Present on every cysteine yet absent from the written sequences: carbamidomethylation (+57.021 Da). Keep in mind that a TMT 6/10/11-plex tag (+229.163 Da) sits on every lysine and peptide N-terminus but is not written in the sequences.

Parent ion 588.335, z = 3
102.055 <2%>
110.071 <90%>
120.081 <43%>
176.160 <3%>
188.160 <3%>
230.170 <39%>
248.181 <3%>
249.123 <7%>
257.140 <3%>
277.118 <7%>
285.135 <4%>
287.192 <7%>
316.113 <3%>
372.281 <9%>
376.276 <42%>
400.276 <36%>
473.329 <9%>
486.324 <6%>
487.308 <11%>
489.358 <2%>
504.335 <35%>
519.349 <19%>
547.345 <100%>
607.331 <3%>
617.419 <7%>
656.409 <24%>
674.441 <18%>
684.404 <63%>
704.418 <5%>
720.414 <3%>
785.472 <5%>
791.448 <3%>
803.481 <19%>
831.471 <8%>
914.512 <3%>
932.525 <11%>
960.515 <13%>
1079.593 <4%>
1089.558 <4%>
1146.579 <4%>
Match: GLFHFEEGIQK (99%)
Monoisotopic mass: 1761.9820 Da; Intensity explained: 95%; Bond coverage: 10 of 10; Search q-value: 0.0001; Protein: FRAS1-related extracellular matrix protein 1 (FREM1, Q5H8C1); Residues: 2019-2029; Species: Homo sapiens; Precursor neutral mass: 1761.983 Da
Fragment ions: 376.276 [y1+] | 504.335 [y2+] | 617.419 [y3+] | 674.441 [y4+] | 803.481 [y5+] | 932.525 [y6+] | 1079.593 [y7+] | 287.192 [b1+] | 400.276 [b2+] | 547.345 [b3+] | 684.404 [b4+] | 831.471 [b5+] | 960.515 [b6+] | 1089.558 [b7+] | 1146.579 [b8+] | 486.324 [y2-H2O+] | 487.308 [y2-NH3+] | 785.472 [y5-H2O+] | 914.512 [y6-H2O+] | 372.281 [a2+] | 519.349 [a3+] | 656.409 [a4+] | 249.123 [int. FE-CO] | 257.140 [int. FH-CO] | 277.118 [int. FE] | 285.135 [int. FH] | 316.113 [int. EEG] | 102.055 [imm E] | 110.071 [imm H] | 120.081 [imm F] | 230.170 [tag ion]

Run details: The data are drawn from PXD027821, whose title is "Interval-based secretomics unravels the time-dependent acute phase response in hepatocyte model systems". This sample is of Homo sapiens origin. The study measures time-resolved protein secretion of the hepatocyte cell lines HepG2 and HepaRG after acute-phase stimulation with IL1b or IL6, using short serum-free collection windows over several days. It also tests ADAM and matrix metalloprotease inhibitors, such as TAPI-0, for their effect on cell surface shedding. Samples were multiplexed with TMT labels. The digest was prepared with trypsin. MS used: Q Exactive.